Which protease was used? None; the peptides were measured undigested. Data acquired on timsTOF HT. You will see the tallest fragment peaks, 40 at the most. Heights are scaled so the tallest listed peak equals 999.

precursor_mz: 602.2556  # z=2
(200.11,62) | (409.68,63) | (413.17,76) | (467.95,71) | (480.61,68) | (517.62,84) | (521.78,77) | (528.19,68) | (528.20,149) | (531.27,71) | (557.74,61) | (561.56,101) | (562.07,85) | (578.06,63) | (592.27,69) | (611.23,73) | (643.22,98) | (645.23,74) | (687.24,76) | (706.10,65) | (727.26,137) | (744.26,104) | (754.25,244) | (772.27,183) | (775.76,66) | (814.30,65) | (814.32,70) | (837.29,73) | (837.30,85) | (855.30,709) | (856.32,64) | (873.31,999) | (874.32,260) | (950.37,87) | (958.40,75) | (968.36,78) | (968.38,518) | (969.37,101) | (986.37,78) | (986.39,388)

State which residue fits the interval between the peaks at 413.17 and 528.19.
That is a gap of 115.02, so it matches aspartate (D) (residue mass 115.03).

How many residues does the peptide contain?
Its length is 11 residues.

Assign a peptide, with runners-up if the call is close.
GPEEDDETIQA
Estimated probability: 0.99
Other possibilities: n/a

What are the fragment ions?
413.17 = b4, 528.19 = b5, 643.22 = b6, 772.27 = b7, 873.31 = b8, 986.39 = b9, 754.25 = b7-H2O, 855.30 = b8-H2O, 968.38 = b9-H2O, 958.40 = a9

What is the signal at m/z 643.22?
The annotation at m/z 643.22 is b6, which stands for the first 6 residues (GPEEDD), charge 1+.

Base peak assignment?
Peak at m/z 873.31, assigned b8: the first 8 residues (GPEEDDET), charge 1+.

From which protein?
Evolutionarily conserved signaling intermediate in Toll pathway, mitochondrial (Ecsit, Q9QZH6), residues 418 to 428.